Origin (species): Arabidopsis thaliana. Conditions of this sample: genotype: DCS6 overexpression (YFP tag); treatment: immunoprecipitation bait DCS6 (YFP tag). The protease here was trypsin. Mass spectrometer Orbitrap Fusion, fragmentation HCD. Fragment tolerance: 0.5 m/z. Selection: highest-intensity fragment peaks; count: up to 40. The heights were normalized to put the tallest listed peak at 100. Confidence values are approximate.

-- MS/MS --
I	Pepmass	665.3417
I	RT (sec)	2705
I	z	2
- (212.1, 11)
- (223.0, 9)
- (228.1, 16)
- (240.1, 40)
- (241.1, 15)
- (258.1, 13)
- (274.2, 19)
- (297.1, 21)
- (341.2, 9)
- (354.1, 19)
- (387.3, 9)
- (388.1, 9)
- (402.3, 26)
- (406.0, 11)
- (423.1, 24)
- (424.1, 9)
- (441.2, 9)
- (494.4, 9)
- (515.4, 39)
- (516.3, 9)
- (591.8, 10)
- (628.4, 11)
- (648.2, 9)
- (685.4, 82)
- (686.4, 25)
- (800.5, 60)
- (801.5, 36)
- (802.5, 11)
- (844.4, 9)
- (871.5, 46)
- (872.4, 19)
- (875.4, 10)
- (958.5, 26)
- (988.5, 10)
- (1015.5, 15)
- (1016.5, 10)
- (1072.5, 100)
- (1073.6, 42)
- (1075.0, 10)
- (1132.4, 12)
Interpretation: EQGGSADGLLQVR
Match confidence: 0.99
Modifications: none; Formula: C54H92N18O21; Calculated mass: 1328.6684 Da; Error: +0.3 ppm; Explained intensity: 77%; Backbone bonds with an ion: 10 of 12; Observed mass: 1328.669 Da; Termini: one end was not made by the enzyme
Peak assignments: 240.1 (b2-H2O); 258.1 (b2); 274.2 (y2); 297.1 (b3-H2O); 354.1 (b4-H2O); 402.3 (y3); 441.2 (b5-H2O); 515.4 (y4); 516.3 (y4 M+1); 591.8 (y12-H2O++); 628.4 (y5); 685.4 (y6); 686.4 (y6 M+1); 800.5 (y7); 801.5 (y7 M+1); 871.5 (y8); 872.4 (y8 M+1); 958.5 (y9); 1015.5 (y10); 1016.5 (y10 M+1); 1072.5 (y11); 1073.6 (y11 M+1)